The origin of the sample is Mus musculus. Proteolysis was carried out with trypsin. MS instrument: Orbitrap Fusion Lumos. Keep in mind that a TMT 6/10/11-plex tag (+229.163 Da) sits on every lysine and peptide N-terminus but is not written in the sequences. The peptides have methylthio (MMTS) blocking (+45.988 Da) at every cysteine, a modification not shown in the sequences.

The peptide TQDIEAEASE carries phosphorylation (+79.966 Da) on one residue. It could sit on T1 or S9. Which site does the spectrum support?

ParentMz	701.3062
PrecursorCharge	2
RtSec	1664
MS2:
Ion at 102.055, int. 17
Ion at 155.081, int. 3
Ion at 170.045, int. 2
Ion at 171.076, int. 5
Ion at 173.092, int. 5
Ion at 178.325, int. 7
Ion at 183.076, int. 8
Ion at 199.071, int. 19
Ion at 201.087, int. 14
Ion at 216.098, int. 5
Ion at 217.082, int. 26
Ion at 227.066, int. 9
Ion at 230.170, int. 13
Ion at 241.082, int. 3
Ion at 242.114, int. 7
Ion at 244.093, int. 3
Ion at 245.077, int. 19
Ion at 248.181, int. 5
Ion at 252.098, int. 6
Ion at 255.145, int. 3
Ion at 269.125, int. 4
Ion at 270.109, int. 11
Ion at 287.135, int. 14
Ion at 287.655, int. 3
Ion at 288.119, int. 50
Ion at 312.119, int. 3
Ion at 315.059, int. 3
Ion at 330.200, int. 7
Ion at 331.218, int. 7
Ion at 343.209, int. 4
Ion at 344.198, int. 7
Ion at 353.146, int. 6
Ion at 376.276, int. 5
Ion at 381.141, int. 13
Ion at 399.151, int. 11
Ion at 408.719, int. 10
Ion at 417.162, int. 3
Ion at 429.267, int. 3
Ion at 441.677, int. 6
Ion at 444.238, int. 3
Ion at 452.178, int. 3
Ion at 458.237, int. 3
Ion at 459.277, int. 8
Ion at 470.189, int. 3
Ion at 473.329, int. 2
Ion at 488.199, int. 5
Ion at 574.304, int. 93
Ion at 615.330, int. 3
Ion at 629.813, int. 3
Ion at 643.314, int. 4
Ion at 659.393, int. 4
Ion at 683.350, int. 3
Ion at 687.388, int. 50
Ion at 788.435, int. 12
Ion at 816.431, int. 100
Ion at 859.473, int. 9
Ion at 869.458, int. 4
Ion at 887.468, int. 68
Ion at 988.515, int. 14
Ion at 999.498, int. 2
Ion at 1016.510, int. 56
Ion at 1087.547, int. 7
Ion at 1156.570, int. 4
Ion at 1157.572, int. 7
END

The ion evidence from b3 at 574.304, b5 at 816.431 and b6 at 887.468 matches a modified S9 and not a modification on T1. The peptide is TQDIEAEAS[Phospho]E, with the modification on S9.

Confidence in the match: almost certain
Labelled peaks:
102.055 imm E
173.092 EA-CO internal
183.076 EA-H2O internal
201.087 EA internal
216.098 QD-CO internal
217.082 y2-H3PO4
230.170 tag ion
244.093 QD internal
288.119 y3-H3PO4
315.059 y2
331.218 b1
417.162 y4-H3PO4
459.277 b2
488.199 y5-H3PO4
574.304 b3
659.393 a4
687.388 b4
788.435 a5
816.431 b5
859.473 a6
869.458 b6-H2O
887.468 b6
988.515 a7
1016.510 b7
1087.547 b8
1156.570 b9-H3PO4